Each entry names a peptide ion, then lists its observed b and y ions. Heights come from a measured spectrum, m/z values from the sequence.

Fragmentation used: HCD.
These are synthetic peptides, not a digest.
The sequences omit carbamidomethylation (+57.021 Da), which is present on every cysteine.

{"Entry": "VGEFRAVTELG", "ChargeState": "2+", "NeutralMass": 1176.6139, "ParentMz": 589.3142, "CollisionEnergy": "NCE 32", "x": [1078.553, 1021.531, 989.505, 892.489, 860.462, 759.415, 745.420, 660.346, 589.309, 495.256, 433.208, 430.735, 419.214, 380.211, 330.677, 318.166, 286.140, 189.123, 157.097], "i": [9, 3, 100, 6, 16, 20, 2, 10, 5, 5, 1, 3, 1, 1, 1, 1, 3, 26, 6], "annotation": ["y10", "y9", "b9", "y8", "b8", "b7", "y7", "b6", "b5", "b9^2", "b4", "b8^2", "y4", "b7^2", "b6^2", "y3", "b3", "y2", "b2"]}

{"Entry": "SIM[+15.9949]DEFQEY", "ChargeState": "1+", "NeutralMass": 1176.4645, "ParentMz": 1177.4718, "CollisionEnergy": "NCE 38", "x": [592.228, 463.186, 348.159, 201.123, 182.081], "i": [18, 55, 65, 100, 51], "annotation": ["b5", "b4", "b3", "b2", "y1"]}

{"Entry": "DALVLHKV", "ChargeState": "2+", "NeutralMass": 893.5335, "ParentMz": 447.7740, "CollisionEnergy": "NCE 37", "x": [708.477, 595.393, 496.324, 399.224, 390.261, 389.235, 383.240, 354.742, 300.155, 298.200, 248.666, 246.181, 187.071, 118.086], "i": [13, 38, 54, 6, 1, 2, 100, 4, 46, 5, 2, 86, 95, 4], "annotation": ["y6", "y5", "y4", "b4", "y7^2", "b7^2", "y3", "y6^2", "b3", "y5^2", "y4^2", "y2", "b2", "y1"]}

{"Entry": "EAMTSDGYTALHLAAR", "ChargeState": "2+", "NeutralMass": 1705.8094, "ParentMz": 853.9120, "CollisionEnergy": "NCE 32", "x": [1532.705, 1506.737, 1461.668, 1390.631, 1375.696, 1277.547, 1274.649, 1187.617, 1140.488, 1072.590, 1027.404, 1015.568, 956.367, 855.319, 852.505, 789.391, 753.872, 751.457, 692.256, 688.352, 680.420, 637.828, 635.234, 594.312, 567.336, 536.799, 508.288, 433.175, 430.277, 426.756, 332.127, 317.193, 246.156, 201.087, 175.119], "i": [1, 11, 3, 3, 63, 7, 100, 67, 2, 93, 2, 29, 1, 2, 90, 6, 17, 48, 2, 28, 36, 19, 3, 8, 67, 17, 2, 9, 34, 5, 21, 37, 16, 68, 17], "annotation": ["b15", "y14", "b14", "b13", "y13", "b12", "y12", "y11", "b11", "y10", "b10", "y9", "b9", "b8", "y8", "y15^2", "y14^2", "y7", "b7", "y13^2", "y6", "y12^2", "b6", "y11^2", "y5", "y10^2", "y9^2", "b4", "y4", "y8^2", "b3", "y3", "y2", "b2", "y1"]}

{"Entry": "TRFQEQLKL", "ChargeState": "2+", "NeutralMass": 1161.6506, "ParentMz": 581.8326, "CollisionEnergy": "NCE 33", "x": [1031.563, 905.509, 903.468, 790.384, 662.326, 630.382, 533.283, 452.238, 405.224, 395.696, 373.281, 331.666, 260.197, 258.156, 132.102], "i": [4, 3, 100, 83, 37, 2, 15, 3, 3, 9, 5, 9, 41, 7, 6], "annotation": ["b8", "y7", "b7", "b6", "b5", "y5", "b4", "b7^2", "b3", "b6^2", "y3", "b5^2", "y2", "b2", "y1"]}

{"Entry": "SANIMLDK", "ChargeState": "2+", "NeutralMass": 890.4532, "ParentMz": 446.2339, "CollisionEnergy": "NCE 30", "x": [804.428, 733.391, 619.348, 506.264, 386.203, 375.224, 310.178, 273.119, 262.140, 159.076, 147.113], "i": [14, 100, 31, 84, 7, 49, 2, 25, 52, 80, 63], "annotation": ["y7", "y6", "y5", "y4", "b4", "y3", "y5^2", "b3", "y2", "b2", "y1"]}

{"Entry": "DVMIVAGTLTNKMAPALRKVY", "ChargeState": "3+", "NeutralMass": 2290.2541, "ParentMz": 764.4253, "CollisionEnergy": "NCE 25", "x": [1243.672, 1048.597, 1039.087, 973.566, 917.024, 867.490, 846.520, 831.972, 803.461, 787.402, 752.937, 723.378, 696.395, 686.354, 645.871, 629.333, 622.339, 558.296, 459.227, 423.763, 346.143, 215.103, 182.081], "i": [2, 2, 26, 39, 100, 75, 21, 49, 5, 2, 4, 2, 4, 3, 3, 8, 3, 16, 31, 13, 46, 22, 8], "annotation": ["b12", "y9", "y19^2", "y18^2", "y17^2", "y16^2", "y7", "y15^2", "y14^2", "b8", "y13^2", "b14^2", "y12^2", "b7", "y11^2", "b6", "b12^2", "b5", "b4", "y7^2", "b3", "b2", "y1"]}

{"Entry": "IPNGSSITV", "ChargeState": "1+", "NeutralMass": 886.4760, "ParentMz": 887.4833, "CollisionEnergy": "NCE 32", "x": [774.399, 770.404, 677.346, 669.357, 563.304, 556.273, 469.241, 382.208, 332.218, 325.187, 219.134, 211.144, 118.086], "i": [87, 22, 5, 47, 2, 100, 39, 25, 3, 24, 13, 28, 2], "annotation": ["y8", "b8", "y7", "b7", "y6", "b6", "b5", "b4", "y3", "b3", "y2", "b2", "y1"]}